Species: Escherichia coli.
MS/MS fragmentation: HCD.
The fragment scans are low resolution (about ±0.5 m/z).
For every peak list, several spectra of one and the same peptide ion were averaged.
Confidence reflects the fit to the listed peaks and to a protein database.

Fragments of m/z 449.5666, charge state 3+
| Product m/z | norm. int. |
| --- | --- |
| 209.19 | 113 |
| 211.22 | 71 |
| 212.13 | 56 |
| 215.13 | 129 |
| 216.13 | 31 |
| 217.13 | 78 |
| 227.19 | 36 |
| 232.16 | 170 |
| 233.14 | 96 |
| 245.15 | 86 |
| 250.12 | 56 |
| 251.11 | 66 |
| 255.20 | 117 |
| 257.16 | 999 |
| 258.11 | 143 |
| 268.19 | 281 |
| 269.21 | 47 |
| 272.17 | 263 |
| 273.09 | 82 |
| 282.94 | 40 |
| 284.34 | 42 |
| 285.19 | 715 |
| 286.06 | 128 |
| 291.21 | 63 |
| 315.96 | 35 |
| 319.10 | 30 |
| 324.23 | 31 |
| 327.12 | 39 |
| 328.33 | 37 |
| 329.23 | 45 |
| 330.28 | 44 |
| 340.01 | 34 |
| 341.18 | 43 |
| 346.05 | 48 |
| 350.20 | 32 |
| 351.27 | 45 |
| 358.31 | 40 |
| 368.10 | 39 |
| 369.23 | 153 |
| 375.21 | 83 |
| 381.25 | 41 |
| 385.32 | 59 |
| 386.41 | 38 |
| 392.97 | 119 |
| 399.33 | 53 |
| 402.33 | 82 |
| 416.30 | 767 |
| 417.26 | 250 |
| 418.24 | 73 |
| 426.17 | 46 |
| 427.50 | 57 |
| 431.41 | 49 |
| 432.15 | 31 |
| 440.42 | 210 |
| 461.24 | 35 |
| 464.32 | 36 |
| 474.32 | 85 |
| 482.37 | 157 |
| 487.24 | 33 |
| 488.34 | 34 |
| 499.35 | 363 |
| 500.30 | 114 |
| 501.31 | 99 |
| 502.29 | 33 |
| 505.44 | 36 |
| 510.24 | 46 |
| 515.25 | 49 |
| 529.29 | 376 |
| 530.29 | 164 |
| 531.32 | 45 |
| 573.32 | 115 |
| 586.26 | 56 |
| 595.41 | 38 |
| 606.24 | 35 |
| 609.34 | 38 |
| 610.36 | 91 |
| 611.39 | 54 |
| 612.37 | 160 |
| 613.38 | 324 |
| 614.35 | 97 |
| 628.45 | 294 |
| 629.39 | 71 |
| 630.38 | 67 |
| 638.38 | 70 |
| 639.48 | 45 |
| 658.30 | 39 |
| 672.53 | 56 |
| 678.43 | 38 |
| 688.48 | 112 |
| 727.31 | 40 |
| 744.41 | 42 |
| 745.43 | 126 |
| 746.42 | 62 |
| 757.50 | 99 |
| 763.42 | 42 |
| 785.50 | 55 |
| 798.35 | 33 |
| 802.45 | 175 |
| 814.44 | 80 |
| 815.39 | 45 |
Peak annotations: 385.32 is y3 +IPR; 499.35 is y4 +N; 628.45 is y5 +E; 814.44 is y6 +W; 215.13 is b2 +LT; 329.23 is b4 +GG; 255.20 is y2-NH3; 610.36 is y5-H2O; 272.17 is y2 or b3; 529.29 is b10-H2O++ or y9-H2O++; 500.30 is y4 isotope; 629.39 is y5 isotope; 815.39 is y6 isotope
What it could be:
1) LTGGGFWENIPR - 99%
Modified residues: none | Elemental formula: C62H91N17O17 | Explained intensity: 19% | Backbone bonds with an ion: 6 of 11 | Organism: Escherichia coli